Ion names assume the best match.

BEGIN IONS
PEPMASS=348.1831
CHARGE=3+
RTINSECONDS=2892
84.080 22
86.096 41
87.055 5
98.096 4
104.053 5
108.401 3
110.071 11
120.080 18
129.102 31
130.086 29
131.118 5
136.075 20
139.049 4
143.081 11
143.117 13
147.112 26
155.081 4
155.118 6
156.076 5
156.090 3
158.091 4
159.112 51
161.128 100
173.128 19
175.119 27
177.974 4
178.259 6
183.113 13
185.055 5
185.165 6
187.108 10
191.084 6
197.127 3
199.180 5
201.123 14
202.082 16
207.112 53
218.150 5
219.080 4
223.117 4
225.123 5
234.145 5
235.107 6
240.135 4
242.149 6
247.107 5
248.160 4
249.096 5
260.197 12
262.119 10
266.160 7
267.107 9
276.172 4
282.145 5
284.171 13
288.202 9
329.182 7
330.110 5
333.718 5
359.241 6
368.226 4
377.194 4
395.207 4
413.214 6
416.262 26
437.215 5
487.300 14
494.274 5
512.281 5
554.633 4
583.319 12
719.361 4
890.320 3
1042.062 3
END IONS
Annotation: 147.112 y1 | 284.171 y2 | 413.214 y3 | 207.112 y3++ | 512.281 y4 | 583.319 y5 | 242.149 b2 | 329.182 b3 | 129.102 y1-H2O | 130.086 y1-NH3 | 266.160 y2-H2O | 395.207 y3-H2O | 494.274 y4-H2O | 225.123 b2-NH3 | 437.215 int. AVEH | 84.080 Imm-K-NH3 | 86.096 Imm-L/I | 104.053 Imm-M | 110.071 Imm-H
Putative IDs:
  LQSMAVEHK [secure]
Intensity explained: 34%; Bonds covered: 7 of 8; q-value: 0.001; Precursor neutral mass: 1041.527 Da; Residues the ladder does not order: L1-Q2

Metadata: Experimental condition: organism: Saccharomyces cerevisiae. The enzyme used for digestion was trypsin. The technique used to fragment the peptides was HCD.